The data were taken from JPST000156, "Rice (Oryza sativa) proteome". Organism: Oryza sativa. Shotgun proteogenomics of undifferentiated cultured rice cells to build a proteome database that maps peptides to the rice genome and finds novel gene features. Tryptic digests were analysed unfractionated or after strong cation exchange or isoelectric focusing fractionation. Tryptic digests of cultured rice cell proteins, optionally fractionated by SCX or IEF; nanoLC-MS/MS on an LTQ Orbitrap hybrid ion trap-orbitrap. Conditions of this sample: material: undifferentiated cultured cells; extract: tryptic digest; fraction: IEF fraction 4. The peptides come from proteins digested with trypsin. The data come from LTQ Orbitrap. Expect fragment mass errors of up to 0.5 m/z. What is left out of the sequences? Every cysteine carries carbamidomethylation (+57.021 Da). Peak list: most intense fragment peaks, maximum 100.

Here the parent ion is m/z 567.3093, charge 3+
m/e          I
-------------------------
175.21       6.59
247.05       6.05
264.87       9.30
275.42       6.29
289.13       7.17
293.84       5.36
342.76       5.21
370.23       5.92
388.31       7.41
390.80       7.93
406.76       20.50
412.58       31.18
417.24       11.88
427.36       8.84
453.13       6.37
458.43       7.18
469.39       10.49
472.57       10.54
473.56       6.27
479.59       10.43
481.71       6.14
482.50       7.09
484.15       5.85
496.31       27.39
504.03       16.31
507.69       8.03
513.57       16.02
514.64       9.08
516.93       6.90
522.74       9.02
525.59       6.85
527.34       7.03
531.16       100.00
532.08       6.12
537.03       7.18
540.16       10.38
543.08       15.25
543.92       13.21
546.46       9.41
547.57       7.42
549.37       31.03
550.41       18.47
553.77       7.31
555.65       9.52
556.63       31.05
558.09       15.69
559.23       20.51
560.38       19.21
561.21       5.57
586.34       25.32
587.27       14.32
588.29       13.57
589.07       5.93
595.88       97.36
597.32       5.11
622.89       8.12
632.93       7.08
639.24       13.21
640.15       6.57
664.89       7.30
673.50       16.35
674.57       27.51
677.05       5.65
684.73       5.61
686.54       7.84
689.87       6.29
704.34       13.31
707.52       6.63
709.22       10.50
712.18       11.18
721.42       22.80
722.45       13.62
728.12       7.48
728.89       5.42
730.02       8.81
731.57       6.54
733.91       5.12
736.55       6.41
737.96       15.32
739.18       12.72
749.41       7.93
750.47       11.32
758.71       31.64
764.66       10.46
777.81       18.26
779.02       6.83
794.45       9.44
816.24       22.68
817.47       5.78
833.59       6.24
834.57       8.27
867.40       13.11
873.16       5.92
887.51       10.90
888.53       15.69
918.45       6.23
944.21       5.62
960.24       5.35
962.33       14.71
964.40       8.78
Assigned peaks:
y3: 388.31
y5: 586.34
y6: 673.50
y7++: 417.24
y8: 962.33
y8++: 481.71
y9++: 531.16
y13++: 758.71
b6: 639.24
b8: 867.40
b10++: 558.09
b6 iso1: 640.15
Peptide call: ALNINLVECSPTLQK, probability 99%
PTMs: only the fixed ones; Error: +5.1 ppm; Share of listed intensity explained: 20%; Backbone bonds with an ion: 7 of 14; From protein: Protein arginine methyltransferase NDUFAF7 (Os01g0588800, A0A0P0V4L9); Measured neutral mass: 1698.906 Da; Order not fixed by the main ion series: A1-L2, N3-L6, P11-T12, L13-K15